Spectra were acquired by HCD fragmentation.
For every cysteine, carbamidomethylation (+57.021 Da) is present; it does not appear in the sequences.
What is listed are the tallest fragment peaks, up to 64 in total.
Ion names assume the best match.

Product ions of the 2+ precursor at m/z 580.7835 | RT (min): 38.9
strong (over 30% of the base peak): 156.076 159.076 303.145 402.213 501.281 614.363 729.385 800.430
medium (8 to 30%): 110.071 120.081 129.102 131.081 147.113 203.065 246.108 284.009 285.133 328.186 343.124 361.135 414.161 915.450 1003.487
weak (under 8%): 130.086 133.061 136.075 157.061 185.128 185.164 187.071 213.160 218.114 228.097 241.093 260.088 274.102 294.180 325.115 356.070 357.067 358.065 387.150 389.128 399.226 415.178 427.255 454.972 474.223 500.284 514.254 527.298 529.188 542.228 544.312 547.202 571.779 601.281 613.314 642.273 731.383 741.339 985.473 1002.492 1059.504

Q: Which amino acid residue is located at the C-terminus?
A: H = histidine.

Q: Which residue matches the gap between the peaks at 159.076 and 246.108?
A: Gap: 87.032 | Match: serine (S) | Residue mass: 87.032

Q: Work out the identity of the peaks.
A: 156.076 (y1 +H), 303.145 (y2 +F), 402.213 (y3 +V), 501.281 (y4 +V), 614.363 (y5 +L), 729.385 (y6 +D), 800.430 (y7 +A), 915.450 (y8 +D), 1002.492 (y9 +S), 1059.504 (y10 +G), 159.076 (b2 +TG), 246.108 (b3 +S), 361.135 (b4 +D), 547.202 (b6 +AD), 285.133 (y2-H2O), 228.097 (b3-H2O), 343.124 (b4-H2O), 414.161 (b5-H2O), 529.188 (b6-H2O), 642.273 (b7-H2O), 741.339 (b8-H2O), 131.081 (a2), 218.114 (a3), 571.779 (parent-H2O 2+), 185.164 (int(LV-CO)), 187.071 (int(DA)), 203.065 (int(SD)), 213.160 (int(LV)), 260.088 (int(GSD)), 274.102 (int(SDA)), 328.186 (int(DLV)), 389.128 (int(SDAD)), 399.226 (int(ADLV)), 427.255 (int(DLVV)), 110.071 (imm H), 120.081 (imm F)

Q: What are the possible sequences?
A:
- TGSDADLVVFH 99%

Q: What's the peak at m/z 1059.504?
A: m/z 1059.504 is assigned as y10, that is, the last 10 residues (GSDADLVVFH), charge 1+.

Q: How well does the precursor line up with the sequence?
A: The computed m/z is 580.7828; the error is therefore +1.3 ppm.

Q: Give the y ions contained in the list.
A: y1, y2, y3, y4, y5, y6, y7, y8, y9 and y10.